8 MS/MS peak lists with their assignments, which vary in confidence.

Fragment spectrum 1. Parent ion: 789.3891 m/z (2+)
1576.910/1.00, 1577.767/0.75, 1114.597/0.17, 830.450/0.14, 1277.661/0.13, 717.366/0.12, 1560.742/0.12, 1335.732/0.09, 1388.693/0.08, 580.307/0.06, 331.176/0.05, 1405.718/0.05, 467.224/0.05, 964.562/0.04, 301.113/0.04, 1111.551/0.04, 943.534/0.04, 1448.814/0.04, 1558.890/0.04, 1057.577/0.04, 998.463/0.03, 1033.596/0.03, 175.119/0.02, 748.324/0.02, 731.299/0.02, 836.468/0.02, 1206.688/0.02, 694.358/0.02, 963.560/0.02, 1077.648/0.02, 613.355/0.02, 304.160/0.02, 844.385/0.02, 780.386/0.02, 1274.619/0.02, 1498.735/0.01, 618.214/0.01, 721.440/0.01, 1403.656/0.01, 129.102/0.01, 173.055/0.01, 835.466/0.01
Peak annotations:
ion	m/z
b2	173.06
y1	175.12
b3	301.11
y2	304.16
y3	467.22
y4	580.31
b6-NH3	618.21
y11-H2O²⁺	694.36
y5	717.37
b7-NH3	731.30
b7	748.32
p-H2O²⁺	780.39
y6	830.45
b8-NH3	844.39
y7	943.53
b9	998.46
y8	1057.58
b10	1111.55
y9	1114.60
b11	1274.62
y10	1277.66
y11-NH3	1388.69
b12	1403.66
y11	1405.72
p	1577.77
Rank 1: GDQYGNILHLYER
Reliability: confident
Calculated monoisotopic mass: 1576.7634 Da
Precursor mass error: +0.2 ppm
Cleavages seen: 11 of 12
Order not shown by the fragments: G1-D2

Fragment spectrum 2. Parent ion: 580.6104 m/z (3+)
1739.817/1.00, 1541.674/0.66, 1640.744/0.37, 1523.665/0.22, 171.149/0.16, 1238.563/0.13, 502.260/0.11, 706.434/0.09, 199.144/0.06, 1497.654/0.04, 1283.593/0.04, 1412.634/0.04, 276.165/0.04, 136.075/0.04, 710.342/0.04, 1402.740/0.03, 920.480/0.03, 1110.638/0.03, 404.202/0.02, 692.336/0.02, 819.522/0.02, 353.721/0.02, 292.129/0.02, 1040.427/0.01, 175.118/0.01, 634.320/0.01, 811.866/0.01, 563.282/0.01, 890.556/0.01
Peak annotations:
ion	m/z
a2	171.15
y1	175.12
b2	199.14
y2	276.17
y4	502.26
y14-H2O²⁺	811.87
b11	1238.56
y12	1412.63
y13-H2O	1523.67
y13	1541.67
y14	1640.74
p	1739.82
Rank 1: VVEEAPSIFLDPETR, carrying a calcium ion in place of two protons (+37.947 Da) at an undetermined site
Reliability: tentative

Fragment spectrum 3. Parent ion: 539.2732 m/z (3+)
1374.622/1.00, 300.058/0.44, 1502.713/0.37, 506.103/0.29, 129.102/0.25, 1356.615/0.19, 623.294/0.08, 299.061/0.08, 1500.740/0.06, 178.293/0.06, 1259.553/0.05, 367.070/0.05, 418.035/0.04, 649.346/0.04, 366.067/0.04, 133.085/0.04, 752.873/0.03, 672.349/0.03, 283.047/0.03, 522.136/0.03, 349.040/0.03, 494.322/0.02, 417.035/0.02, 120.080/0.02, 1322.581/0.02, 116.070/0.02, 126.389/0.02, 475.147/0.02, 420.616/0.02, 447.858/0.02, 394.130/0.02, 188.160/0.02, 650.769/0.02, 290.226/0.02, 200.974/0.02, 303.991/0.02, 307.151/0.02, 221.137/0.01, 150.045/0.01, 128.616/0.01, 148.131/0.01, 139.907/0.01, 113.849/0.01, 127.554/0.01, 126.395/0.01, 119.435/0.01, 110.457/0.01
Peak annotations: nothing assigned
Rank 1: no reliable match

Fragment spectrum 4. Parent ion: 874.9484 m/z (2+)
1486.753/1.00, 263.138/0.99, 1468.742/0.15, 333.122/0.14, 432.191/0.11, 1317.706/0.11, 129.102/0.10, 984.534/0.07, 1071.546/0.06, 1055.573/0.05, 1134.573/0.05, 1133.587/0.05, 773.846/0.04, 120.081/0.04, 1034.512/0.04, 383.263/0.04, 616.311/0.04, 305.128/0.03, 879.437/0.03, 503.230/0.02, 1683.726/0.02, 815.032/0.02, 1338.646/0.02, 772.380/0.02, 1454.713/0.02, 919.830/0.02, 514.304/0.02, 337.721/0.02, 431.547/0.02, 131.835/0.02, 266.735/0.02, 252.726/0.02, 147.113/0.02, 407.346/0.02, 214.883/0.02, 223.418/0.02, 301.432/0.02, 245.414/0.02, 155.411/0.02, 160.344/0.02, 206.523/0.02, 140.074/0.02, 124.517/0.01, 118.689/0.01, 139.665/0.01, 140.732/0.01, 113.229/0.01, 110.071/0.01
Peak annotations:
ion	m/z
imm F	120.08
y2	263.14
a3	305.13
b3	333.12
internal VALV	383.26
b4	432.19
b5	503.23
b6	616.31
y9	1034.51
b10	1071.55
y10	1133.59
y12	1317.71
b14-H2O	1468.74
b14	1486.75
Rank 1: NSMVALVENLASKEPF
Reliability: fairly confident
Calculated monoisotopic mass: 1747.8815 Da
Precursor mass error: +0.4 ppm
Cleavages seen: 7 of 15
Order not shown by the fragments: N1-M3, E8-L10, A11-E14, P15-F16

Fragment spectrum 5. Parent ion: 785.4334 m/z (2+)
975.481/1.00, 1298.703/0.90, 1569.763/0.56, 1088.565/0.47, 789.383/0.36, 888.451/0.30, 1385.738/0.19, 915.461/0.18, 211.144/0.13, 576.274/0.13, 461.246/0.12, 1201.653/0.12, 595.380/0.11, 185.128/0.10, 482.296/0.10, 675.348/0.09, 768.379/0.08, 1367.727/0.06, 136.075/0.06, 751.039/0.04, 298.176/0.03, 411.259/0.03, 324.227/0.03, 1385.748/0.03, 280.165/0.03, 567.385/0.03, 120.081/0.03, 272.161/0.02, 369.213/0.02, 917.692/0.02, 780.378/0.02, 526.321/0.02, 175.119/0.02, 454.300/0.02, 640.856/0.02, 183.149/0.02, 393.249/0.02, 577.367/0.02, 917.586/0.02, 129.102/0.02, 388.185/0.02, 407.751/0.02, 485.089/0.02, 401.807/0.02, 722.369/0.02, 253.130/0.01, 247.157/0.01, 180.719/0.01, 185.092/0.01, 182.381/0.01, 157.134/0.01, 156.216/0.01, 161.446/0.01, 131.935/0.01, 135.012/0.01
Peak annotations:
ion	m/z
a2	157.13
y1	175.12
internal PL-CO	183.15
internal SP	185.09
b2	185.13
internal PL	211.14
b3	272.16
internal SPL-H2O	280.17
internal SPL	298.18
internal PLL	324.23
b4	369.21
internal SPLL	411.26
a5	454.30
y4	461.25
b5	482.30
a6	567.39
y5	576.27
b6-H2O	577.37
b6	595.38
y12-H2O²⁺	640.86
y6	675.35
y7	789.38
y8	888.45
y9	975.48
y10	1088.57
y11	1201.65
y12	1298.70
y13-H2O	1367.73
y13	1385.74
Rank 1: LASPLLSVNVDGTQR
Reliability: confident
Calculated monoisotopic mass: 1568.8522 Da
Precursor mass error: +0.0 ppm
Cleavages seen: 11 of 14
Order not shown by the fragments: L1-A2, G12-Q14

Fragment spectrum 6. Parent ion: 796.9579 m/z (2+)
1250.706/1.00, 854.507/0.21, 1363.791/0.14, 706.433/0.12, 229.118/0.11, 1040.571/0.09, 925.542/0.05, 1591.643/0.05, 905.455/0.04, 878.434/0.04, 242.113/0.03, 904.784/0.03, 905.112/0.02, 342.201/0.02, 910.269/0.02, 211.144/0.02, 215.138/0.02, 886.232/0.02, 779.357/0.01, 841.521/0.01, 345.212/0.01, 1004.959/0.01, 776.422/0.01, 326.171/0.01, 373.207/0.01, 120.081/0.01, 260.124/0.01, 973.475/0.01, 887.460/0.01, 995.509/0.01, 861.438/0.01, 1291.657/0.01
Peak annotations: nothing assigned
Rank 1: no reliable match

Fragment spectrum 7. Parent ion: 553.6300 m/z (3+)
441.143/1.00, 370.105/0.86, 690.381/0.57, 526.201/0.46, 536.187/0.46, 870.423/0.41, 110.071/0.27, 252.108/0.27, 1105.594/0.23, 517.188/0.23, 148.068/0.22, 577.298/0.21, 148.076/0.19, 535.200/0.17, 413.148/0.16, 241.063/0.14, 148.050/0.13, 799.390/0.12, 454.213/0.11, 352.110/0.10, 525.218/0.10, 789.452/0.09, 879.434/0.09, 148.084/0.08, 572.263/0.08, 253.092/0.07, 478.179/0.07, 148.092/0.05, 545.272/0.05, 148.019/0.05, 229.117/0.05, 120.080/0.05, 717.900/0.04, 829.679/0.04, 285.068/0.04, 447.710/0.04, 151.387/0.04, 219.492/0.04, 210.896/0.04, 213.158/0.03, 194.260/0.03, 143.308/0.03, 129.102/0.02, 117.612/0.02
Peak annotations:
ion	m/z
imm H	110.07
imm F	120.08
y1-H2O	129.10
b4	572.26
y5	577.30
y6	690.38
y7	789.45
b7	799.39
b8	870.42
Rank 1: (+57.02)-HMVFLGGAVLADIMK
Reliability: doubtful
Other possibilities: H(+57.02)MVFLGGAVLADIMK [doubtful]
The doubt is over which residue is modified.

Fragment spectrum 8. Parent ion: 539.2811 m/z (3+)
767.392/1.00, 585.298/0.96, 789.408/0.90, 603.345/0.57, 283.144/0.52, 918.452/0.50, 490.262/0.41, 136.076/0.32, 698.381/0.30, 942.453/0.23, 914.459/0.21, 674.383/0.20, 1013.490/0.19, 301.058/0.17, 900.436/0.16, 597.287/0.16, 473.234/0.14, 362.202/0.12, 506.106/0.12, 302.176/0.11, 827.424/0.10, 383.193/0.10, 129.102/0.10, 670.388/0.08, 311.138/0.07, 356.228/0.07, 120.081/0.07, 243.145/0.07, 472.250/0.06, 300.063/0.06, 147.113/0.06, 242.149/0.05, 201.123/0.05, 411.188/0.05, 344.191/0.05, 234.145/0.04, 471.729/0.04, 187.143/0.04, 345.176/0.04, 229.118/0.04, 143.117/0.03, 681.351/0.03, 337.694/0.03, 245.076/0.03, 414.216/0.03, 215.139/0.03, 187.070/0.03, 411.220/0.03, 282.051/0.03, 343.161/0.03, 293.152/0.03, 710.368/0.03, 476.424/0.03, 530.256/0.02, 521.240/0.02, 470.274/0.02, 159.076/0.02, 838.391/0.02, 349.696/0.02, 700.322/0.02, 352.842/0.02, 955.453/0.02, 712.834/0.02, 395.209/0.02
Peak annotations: nothing assigned
Rank 1: no peptide assigned

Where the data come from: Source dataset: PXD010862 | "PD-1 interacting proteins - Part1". Sample source (organism): Mus musculus. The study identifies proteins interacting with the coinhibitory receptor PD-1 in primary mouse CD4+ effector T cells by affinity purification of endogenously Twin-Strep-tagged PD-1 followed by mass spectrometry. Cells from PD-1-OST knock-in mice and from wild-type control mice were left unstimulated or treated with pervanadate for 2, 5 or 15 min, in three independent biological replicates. Short-term expanded CD4+ T cells were lysed in n-dodecyl-β-maltoside buffer. Affinity purification was on Strep-Tactin beads with D-biotin elution, then tryptic digestion. Analysis was on an Orbitrap Fusion Lumos using DDA HCD for the spectral library and SWATH-MS for quantification. Proteins were digested with trypsin. Acquisition was done on Orbitrap Fusion Lumos. Note that fragments of known charge are reported as if singly charged.